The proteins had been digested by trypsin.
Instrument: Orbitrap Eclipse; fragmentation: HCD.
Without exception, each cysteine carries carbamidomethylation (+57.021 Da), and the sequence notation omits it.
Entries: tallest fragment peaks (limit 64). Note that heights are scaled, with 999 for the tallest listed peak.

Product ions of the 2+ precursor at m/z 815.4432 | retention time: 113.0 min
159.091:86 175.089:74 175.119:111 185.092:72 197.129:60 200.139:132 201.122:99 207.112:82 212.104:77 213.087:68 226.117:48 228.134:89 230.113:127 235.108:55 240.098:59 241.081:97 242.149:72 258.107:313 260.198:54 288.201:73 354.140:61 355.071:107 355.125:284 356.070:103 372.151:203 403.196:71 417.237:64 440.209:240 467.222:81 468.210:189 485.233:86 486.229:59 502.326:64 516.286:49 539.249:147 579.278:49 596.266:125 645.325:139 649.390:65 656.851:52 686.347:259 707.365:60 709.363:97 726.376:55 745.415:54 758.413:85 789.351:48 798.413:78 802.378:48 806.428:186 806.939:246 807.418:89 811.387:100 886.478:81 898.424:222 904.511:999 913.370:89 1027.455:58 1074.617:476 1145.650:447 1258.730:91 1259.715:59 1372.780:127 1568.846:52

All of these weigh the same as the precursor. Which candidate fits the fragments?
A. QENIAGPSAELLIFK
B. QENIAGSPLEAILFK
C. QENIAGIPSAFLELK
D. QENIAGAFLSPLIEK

Answer: C, QENIAGIPSAFLELK.

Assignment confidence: near certain, 99%
Interpreted peaks: [(185.092, "internal PS"), (200.139, "internal NI-CO"), (228.134, "internal NI"), (230.113, "a2"), (240.098, "b2-H2O"), (241.081, "b2-NH3"), (242.149, "internal IAG"), (258.107, "b2"), (260.198, "y2"), (354.140, "b3-H2O"), (355.125, "b3-NH3"), (372.151, "b3"), (403.196, "internal PSAF"), (467.222, "b4-H2O"), (468.210, "b4-NH3"), (485.233, "b4"), (502.326, "y4"), (539.249, "b5-NH3"), (596.266, "b6-NH3"), (645.325, "internal PSAFLE"), (649.390, "y5"), (726.376, "b7"), (904.511, "y8"), (1074.617, "y10"), (1145.650, "y11"), (1258.730, "y12"), (1372.780, "y13")]